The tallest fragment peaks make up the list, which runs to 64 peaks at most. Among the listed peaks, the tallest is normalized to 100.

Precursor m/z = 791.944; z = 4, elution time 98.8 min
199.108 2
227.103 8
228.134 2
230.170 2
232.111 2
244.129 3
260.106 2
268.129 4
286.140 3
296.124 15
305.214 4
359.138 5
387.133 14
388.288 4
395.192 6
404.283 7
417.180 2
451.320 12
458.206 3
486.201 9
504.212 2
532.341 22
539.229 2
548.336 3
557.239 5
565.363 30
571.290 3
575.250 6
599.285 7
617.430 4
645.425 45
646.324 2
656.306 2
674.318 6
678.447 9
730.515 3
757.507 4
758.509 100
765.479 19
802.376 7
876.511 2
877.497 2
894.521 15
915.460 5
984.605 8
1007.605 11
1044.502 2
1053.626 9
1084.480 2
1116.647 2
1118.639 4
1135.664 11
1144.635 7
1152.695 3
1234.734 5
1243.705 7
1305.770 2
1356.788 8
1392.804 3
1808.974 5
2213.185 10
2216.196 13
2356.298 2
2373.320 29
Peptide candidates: {"[TMTpro]-VQILPEC[Carbamidomethyl]VLPSTMSAVQLESLNK[TMTpro]": 0.99}
Formula: C127[13C]14H240N30[15N]4O42S2
Calculated monoisotopic mass: 3163.7482 Da
Share of listed intensity explained: 74%
Bond coverage: 18 of 22
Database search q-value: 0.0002
Source protein: Protein cereblon (Crbn, Q56AP7)
Location: 185-207
Protein's organism: Rattus norvegicus
Precursor neutral mass: 3163.747 Da
Residues the ladder does not order: P5-E6, P10-M13
Peak identities: int PE-CO (199.11) | int PE (227.10) | int VQ (228.13) | int C[Carbamidomethyl]V-CO (232.11) | int C[Carbamidomethyl]V (260.11) | int PST-H2O (268.13) | int PST (286.14) | whole tag (305.21) | int PEC[Carbamidomethyl] (387.13) | b1 (404.28) | int PSTM (417.18) | y1 (451.32) | int PEC[Carbamidomethyl]V (486.20) | int PSTMS (504.21) | b2 (532.34) | y2-NH3 (548.34) | y2 (565.36) | int PSTMSA (575.25) | int PEC[Carbamidomethyl]VL (599.29) | a3 (617.43) | b3 (645.43) | y3 (678.45) | a4 (730.52) | b4 (758.51) | y4 (765.48) | y5-H2O (876.51) | y5-NH3 (877.50) | y5 (894.52) | b6 (984.61) | y6 (1007.61) | a7 (1116.65) | y7-NH3 (1118.64) | y7 (1135.66) | b7 (1144.64) | y8 (1234.73) | b8 (1243.71) | y9 (1305.77) | b9 (1356.79) | y10 (1392.80) | y14 (1808.97)

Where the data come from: Sample species: Rattus norvegicus. Sample details: material: hippocampus; time: aged (70 weeks old at start); tmt mix: ethanol gavage and water gavage rats; fraction: 11. Protease for the digest: trypsin. The instrument used was Q Exactive HF.